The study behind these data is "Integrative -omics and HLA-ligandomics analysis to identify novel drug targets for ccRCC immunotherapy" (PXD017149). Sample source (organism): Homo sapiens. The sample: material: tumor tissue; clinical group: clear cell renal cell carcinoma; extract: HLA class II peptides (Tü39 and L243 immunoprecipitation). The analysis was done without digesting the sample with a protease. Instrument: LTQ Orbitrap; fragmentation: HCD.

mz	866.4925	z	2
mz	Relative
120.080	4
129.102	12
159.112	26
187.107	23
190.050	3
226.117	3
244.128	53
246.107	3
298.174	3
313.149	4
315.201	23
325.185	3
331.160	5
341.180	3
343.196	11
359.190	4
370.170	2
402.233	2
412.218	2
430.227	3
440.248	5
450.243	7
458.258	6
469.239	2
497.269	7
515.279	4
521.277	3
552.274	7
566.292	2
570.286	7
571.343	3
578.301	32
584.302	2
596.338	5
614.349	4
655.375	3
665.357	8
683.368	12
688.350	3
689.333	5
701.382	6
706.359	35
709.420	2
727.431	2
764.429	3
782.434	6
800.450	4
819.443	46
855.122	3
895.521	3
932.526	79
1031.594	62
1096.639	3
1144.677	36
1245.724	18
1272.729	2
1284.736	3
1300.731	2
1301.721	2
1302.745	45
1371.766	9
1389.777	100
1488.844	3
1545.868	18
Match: SVGVSGTLVLLQGARGFA (firm)
PTMs: none | Error: +1.5 ppm | Intensity explained: 87% | Species: Homo sapiens | Precursor neutral mass: 1730.970 Da
Identified fragments: imm(F) at 120.080; a2 at 159.112; b2 at 187.107; b3-H2O at 226.117; b3 at 244.128; int SGT at 246.107; a4 at 315.201; b4-H2O at 325.185; b4 at 343.196; int SGTL at 359.190; a5 at 402.233; b5-H2O at 412.218; b5 at 430.227; y4 at 450.243; y9-NH3²⁺ at 458.258; b6-H2O at 469.239; y5 at 521.277; b7-H2O at 570.286; y6 at 578.301; b8-H2O at 683.368; y7-NH3 at 689.333; b8 at 701.382; y7 at 706.359; y16-H2O²⁺ at 764.429; b9-H2O at 782.434; b9 at 800.450; y8 at 819.443; b10-H2O at 895.521; y9 at 932.526; y10 at 1031.594; y11 at 1144.677; y12 at 1245.724; y13-H2O at 1284.736; y13 at 1302.745; y14-H2O at 1371.766; y14 at 1389.777; y15 at 1488.844; y16 at 1545.868